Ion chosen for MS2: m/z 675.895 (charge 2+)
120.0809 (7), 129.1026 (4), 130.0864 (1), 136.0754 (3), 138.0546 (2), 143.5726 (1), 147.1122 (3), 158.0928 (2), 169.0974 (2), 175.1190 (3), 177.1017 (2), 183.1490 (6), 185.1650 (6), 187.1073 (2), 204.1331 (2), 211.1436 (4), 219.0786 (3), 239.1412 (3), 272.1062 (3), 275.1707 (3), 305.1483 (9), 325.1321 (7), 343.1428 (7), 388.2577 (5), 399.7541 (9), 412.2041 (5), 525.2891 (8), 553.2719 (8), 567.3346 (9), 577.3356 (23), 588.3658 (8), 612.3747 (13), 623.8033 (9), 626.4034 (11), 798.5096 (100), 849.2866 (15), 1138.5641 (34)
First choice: C(+39.99)KAPLPISLLQK - likely, 75%
Precursor neutral mass: 1349.775 Da
Assigned peaks: 129.10 -> y(1)-H2O, 130.09 -> y(1)-NH3, 147.11 -> y(1), 169.10 -> internal AP, 183.15 -> internal PL-CO, 211.14 -> internal PL, 272.11 -> b(2), 275.17 -> y(2), 325.13 -> b(3)-H2O, 343.14 -> b(3), 388.26 -> y(3), 399.75 -> y(7)^2, 553.27 -> b(5), 588.37 -> y(5), 798.51 -> y(7)

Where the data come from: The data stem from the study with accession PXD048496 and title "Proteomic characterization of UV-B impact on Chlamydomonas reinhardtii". The sample derives from Chlamydomonas reinhardtii. The sample: material: cells, membrane-enriched pellet; treatment: UV-B; time: 16 h; medium: High Salt Medium. Peptides were generated by digestion with trypsin. Instrument for these spectra: Q Exactive HF.